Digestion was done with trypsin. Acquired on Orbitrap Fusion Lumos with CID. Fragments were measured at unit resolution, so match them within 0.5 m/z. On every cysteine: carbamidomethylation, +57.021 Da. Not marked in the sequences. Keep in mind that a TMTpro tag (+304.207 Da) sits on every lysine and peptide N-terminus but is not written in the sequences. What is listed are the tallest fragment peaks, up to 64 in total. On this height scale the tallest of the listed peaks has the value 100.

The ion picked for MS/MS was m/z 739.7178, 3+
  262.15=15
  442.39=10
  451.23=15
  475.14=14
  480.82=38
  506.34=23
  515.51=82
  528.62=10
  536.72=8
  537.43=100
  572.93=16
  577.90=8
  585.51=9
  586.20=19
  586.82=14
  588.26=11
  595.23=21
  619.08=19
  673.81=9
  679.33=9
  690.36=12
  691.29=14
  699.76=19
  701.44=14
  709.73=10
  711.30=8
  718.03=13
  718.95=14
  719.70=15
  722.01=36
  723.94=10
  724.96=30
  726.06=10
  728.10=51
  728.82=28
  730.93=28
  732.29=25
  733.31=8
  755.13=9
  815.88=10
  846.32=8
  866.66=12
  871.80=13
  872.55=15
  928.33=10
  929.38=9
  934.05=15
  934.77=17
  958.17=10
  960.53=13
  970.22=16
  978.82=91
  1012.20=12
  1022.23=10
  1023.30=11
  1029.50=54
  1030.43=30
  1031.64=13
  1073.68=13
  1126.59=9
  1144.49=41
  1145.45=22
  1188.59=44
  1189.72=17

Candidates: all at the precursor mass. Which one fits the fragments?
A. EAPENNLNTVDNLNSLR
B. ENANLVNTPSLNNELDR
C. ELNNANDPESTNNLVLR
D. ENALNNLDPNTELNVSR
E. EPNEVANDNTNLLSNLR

Pick D, ENALNNLDPNTELNVSR.

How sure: 99%
Peak identities: 262.15 (y2) | 475.14 (y4) | 588.26 (y5) | 1029.50 (y9) | 515.51 (y9^2) | 1144.49 (y10) | 572.93 (y10^2) | 732.29 (b4) | 846.32 (b5) | 960.53 (b6) | 480.82 (b6^2) | 537.43 (b7^2) | 1188.59 (b8) | 595.23 (b8^2) | 815.88 (b12^2) | 871.80 (b13^2) | 978.82 (b15^2) | 1022.23 (b16^2) | 691.29 (b10-18^2) | 733.31 (b4 isotope) | 1030.43 (y9 isotope) | 1145.45 (y10 isotope) | 1189.72 (b8 isotope)